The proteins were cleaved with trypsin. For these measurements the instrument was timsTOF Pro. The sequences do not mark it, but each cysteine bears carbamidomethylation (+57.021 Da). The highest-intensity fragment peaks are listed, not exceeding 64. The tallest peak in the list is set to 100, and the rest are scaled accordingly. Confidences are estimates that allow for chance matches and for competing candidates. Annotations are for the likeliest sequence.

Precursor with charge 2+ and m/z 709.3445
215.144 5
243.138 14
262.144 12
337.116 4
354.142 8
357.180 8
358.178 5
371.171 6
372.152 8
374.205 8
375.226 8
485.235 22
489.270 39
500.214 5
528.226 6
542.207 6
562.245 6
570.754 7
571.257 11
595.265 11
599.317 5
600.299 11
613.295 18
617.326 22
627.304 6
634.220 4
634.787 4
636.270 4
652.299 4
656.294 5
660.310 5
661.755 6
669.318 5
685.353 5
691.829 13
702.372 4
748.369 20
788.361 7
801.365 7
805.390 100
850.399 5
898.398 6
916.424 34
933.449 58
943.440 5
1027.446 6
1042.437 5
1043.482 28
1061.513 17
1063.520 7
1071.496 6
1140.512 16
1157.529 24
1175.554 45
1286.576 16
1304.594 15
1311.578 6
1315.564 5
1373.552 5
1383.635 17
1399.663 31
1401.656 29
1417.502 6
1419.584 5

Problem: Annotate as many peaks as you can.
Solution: 262.144 is y2 +DK | 375.226 is y3 +L | 489.270 is y4 +N | 617.326 is y5 +Q | 748.369 is y6 +M | 805.390 is y7 +G | 933.449 is y8 +Q | 1061.513 is y9 +Q | 1175.554 is y10 +N | 1304.594 is y11 +E | 243.138 is b2 +IE | 357.180 is b3 +N | 485.235 is b4 +Q | 613.295 is b5 +Q | 801.365 is b7 +GM | 599.317 is y5-H2O | 600.299 is y5-NH3 | 788.361 is y7-NH3 | 916.424 is y8-NH3 | 1043.482 is y9-H2O | 1157.529 is y10-H2O | 1286.576 is y11-H2O | 652.299 is b6-H2O | 215.144 is a2 | 354.142 is internal ENQ-H2O | 371.171 is internal NQQ | 372.152 is internal ENQ | 500.214 is internal ENQQ

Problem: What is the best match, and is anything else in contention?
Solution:
* IENQQGMQNLDK (99%)